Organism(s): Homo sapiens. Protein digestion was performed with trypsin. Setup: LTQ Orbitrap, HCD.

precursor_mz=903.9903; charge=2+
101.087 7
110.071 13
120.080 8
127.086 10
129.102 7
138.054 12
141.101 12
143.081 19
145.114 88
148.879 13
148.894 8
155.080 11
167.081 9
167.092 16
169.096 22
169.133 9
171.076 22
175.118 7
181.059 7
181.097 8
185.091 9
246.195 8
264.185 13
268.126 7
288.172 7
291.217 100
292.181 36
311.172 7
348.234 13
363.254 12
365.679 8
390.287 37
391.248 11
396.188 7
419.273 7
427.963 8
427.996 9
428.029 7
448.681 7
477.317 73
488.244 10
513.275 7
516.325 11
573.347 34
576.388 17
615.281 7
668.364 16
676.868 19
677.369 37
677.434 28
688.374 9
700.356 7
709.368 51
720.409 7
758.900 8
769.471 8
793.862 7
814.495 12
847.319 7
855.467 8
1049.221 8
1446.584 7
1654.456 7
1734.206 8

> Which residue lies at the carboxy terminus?
Lysine [K].

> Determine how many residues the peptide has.
Length: 14 residues.

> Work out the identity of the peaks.
110.071  immonium H
120.080  immonium F
264.185  a1
291.217  y1
292.181  b1
363.254  a2
390.287  y2
391.248  b2
477.317  y3
576.388  y4
677.434  y5
688.374  b5
700.356  b12-H2O++
814.495  y6

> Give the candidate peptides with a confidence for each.
* [+144.1021]-FVPAEM[+15.9949]GTHTVSVK[+144.1021] (0.99)

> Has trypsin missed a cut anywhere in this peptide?
None were missed.

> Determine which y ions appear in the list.
y1, y2, y3, y4, y5 and y6.

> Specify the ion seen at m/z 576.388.
The peak at m/z 576.388 comes from y4, that is, the last 4 residues (VSVK), charge 1+.

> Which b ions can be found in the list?
b1, b2 and b5.